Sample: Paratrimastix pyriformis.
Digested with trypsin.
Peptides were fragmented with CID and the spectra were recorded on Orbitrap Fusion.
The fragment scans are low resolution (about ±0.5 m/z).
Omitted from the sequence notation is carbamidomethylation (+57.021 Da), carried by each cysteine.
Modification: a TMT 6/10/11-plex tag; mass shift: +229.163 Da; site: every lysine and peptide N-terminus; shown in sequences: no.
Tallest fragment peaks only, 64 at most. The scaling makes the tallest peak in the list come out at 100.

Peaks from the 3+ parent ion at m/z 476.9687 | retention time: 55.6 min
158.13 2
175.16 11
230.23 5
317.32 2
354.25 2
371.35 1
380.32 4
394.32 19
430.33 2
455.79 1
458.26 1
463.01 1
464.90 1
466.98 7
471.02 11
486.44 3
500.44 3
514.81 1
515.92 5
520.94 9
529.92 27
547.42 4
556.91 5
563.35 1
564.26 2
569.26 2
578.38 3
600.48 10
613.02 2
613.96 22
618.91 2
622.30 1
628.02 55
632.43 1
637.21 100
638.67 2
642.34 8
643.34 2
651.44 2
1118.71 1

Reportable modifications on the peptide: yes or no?
No, nothing to report.

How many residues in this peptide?
Its length is 9 residues.

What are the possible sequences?
SLKPSSPVR
Confidence in the match: 99%
Also possible: -

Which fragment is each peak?
* 175.16 = y1
* 317.32 = b1
* 354.25 = y3-NH3
* 394.32 = b3^2
* 458.26 = y4
* 471.02 = parent-H2O^3
* 486.44 = b5^2
* 500.44 = y7^2
* 520.94 = b6-H2O^2
* 529.92 = b6^2
* 556.91 = y8^2
* 578.38 = b7^2
* 628.02 = b8^2
* 642.34 = y6
* 643.34 = y6 13C

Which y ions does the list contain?
y1, y4, y6, y7 and y8.

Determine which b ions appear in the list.
b1, b3, b5, b6, b7 and b8.

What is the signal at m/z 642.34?
m/z 642.34: y6, the last 6 residues (PSSPVR), charge 1+.

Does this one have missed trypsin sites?
No, none.